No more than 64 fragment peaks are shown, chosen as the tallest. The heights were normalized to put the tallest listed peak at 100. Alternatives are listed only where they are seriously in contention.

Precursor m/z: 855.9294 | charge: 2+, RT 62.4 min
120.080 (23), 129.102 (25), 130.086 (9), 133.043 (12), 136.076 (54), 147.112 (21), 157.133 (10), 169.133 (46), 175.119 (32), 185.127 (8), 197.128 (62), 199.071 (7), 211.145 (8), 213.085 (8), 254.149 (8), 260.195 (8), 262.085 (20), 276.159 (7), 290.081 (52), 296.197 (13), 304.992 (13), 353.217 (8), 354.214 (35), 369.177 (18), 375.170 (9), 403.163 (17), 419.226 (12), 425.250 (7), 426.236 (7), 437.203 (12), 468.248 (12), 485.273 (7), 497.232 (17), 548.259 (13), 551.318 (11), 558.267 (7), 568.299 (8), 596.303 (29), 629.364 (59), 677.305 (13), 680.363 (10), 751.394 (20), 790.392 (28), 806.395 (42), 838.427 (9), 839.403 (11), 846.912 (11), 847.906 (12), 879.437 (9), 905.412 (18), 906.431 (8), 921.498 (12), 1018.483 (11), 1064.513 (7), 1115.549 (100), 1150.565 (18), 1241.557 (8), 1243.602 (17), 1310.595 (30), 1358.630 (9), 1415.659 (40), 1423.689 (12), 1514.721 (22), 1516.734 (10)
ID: VPVGDQPLDIENQMR, 99%
Modifications: none
Calculated monoisotopic mass: 1709.8407 Da
Explained intensity: 48%
Backbone bonds with an ion: 12 of 14
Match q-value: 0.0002
Residues whose order the peaks leave open: N12-M14
Fragment matches: a2 at 169.133 | y1 at 175.119 | b2 at 197.128 | int PL at 211.145 | int PVG at 254.149 | b3 at 296.197 | b4 at 353.217 | int PVGD at 369.177 | b5 at 468.248 | int PVGDQ at 497.232 | y4 at 548.259 | int PLDIE at 568.299 | b6 at 596.303 | y5 at 677.305 | y6 at 790.392 | y14++ at 806.395 | parent-H2O++ at 846.912 | y7 at 905.412 | y8 at 1018.483 | y9 at 1115.549 | y10 at 1243.602 | y11 at 1358.630 | y12 at 1415.659 | y13 at 1514.721
Probable co-eluting peptide: C(cam)EIC(cam)NDGLAESGFIK, 2+, precursor 856.89. Ions: y1 at 147.112 | y2 at 260.195 | b2 at 290.081 | b3 at 403.163 | y5 at 551.318 | y6 at 680.363 | y7 at 751.394 | y9 at 921.498 | y11 at 1150.565 | y12 at 1310.595 | y13 at 1423.689

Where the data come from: Proteins were cut into peptides with trypsin. Fragmentation by HCD; spectra measured on Q Exactive HF-X.